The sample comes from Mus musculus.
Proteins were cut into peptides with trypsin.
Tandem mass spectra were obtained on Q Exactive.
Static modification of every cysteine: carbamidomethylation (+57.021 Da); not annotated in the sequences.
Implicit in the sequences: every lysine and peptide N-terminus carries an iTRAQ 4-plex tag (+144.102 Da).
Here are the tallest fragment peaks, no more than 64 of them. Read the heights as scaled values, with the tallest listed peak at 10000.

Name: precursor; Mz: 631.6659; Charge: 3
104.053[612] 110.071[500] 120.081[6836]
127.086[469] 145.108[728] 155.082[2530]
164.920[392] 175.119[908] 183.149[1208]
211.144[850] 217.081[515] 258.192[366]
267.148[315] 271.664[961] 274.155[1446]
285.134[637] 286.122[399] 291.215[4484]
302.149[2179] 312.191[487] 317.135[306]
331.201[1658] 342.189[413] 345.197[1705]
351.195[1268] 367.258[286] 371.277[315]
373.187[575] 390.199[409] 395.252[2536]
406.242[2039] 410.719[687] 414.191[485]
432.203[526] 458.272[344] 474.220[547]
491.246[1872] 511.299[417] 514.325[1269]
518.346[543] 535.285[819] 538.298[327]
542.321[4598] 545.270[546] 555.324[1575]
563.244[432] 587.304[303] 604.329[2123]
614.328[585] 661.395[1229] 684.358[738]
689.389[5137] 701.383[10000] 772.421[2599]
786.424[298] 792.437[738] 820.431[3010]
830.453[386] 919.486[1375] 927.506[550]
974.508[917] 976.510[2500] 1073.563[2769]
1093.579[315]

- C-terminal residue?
  S (serine).

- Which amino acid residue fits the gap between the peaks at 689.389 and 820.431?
  The distance between the peaks is 131.042, which fits the residue mass of methionine (M), 131.040.

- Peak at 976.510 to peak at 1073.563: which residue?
  Delta = 97.053; match: proline (P) (residue mass 97.053).

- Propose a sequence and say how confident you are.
  * LHFFMPGFAPLTARGS (90%)

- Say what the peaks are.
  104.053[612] [Imm-M] 110.071[500] [Imm-H] 120.081[6836] [Imm-F]
127.086[469] [internal PG-CO] 145.108[728] [whole tag] 155.082[2530] [internal PG]
164.920[392] [unassigned] 175.119[908] [unassigned] 183.149[1208] [internal PL-CO]
211.144[850] [internal PL] 217.081[515] [unassigned] 258.192[366] [b1]
267.148[315] [unassigned] 271.664[961] [b3++] 274.155[1446] [unassigned]
285.134[637] [internal HF] 286.122[399] [internal MPG] 291.215[4484] [unassigned]
302.149[2179] [y3-NH3] 312.191[487] [internal PLT] 317.135[306] [unassigned]
331.201[1658] [unassigned] 342.189[413] [y7-H2O++] 345.197[1705] [b4++]
351.195[1268] [y7++] 367.258[286] [a2] 371.277[315] [unassigned]
373.187[575] [y4-NH3] 390.199[409] [unassigned] 395.252[2536] [b2]
406.242[2039] [unassigned] 410.719[687] [b5++] 414.191[485] [unassigned]
432.203[526] [internal HFF] 458.272[344] [unassigned] 474.220[547] [unassigned]
491.246[1872] [unassigned] 511.299[417] [unassigned] 514.325[1269] [a3]
518.346[543] [unassigned] 535.285[819] [unassigned] 538.298[327] [unassigned]
542.321[4598] [b3] 545.270[546] [unassigned] 555.324[1575] [unassigned]
563.244[432] [internal HFFM] 587.304[303] [y6-NH3] 604.329[2123] [unassigned]
614.328[585] [unassigned] 661.395[1229] [a4] 684.358[738] [y7-NH3]
689.389[5137] [b4] 701.383[10000] [y7] 772.421[2599] [y8]
786.424[298] [unassigned] 792.437[738] [a5] 820.431[3010] [b5]
830.453[386] [unassigned] 919.486[1375] [y9] 927.506[550] [unassigned]
974.508[917] [b7] 976.510[2500] [y10] 1073.563[2769] [y11]
1093.579[315] [unassigned]

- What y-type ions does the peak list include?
  y7, y8, y9, y10 and y11.

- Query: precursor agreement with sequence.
  Error in ppm: -6.9 (calculated m/z 631.6702).

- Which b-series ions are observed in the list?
  b1, b2, b3, b4, b5 and b7.

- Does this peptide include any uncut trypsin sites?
  Yes: after R14 (1 in all).